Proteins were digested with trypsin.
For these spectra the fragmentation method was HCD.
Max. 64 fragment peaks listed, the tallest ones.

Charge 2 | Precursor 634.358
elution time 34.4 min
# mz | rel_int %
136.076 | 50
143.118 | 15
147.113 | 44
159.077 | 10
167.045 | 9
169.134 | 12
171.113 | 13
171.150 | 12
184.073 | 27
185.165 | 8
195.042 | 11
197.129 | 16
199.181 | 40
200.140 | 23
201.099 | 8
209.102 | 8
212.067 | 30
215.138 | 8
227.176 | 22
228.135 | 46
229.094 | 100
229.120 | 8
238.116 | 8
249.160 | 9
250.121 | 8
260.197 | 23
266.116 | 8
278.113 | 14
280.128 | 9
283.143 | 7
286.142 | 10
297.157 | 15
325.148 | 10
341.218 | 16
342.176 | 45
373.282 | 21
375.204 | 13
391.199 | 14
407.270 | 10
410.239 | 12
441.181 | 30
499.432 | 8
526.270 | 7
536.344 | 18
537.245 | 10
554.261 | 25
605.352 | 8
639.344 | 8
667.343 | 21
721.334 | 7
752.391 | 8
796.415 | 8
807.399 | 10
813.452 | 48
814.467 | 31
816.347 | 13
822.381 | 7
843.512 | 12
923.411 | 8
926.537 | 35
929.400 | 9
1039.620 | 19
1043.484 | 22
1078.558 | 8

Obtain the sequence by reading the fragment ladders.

Precursor (2+) at m/z 634.358: neutral mass 1266.701 Da.

Here is the y series, read from the C-terminus and starting from water plus a proton (19.018):
y1 147.113: +128.095 = K
y2 260.197: +113.084 = L/I
y3 373.282: +113.085 = L/I
y4 536.344: +163.062 = Y
y6 813.452: +277.108 = a gap that fits N + Y (order open)
y7 926.537: +113.085 = L/I
y8 1039.620: +113.083 = L/I
Spacing between the final y ion and MH+: 228.09 = a gap that fits M + P, or N + N (order open)

b ladder from the N-terminus, baseline proton = 1.007:
b2 229.094: +228.087 = a gap that fits M + P, or N + N (order open)
b3 342.176: +113.082 = L/I

That gives [228.087 Da]LL[277.108 Da]YLLK; these steps do not settle the rest. Each L may be isoleucine.

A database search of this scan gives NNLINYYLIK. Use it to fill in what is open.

228.087: NN, 228.086 by calculation
277.108: NY, 277.106 by calculation
Total: 1266.697 Da calculated, 1266.701 Da from the precursor.

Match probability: 0.99
Marked peaks:
147.113 → y1
260.197 → y2
373.282 → y3
536.344 → y4
813.452 → y6
926.537 → y7
1039.620 → y8
229.094 → b2
342.176 → b3
212.067 → b2-NH3
325.148 → b3-NH3
201.099 → a2
341.218 → int(NLI)
391.199 → int(INY)
554.261 → int(INYY)
136.076 → Imm-Y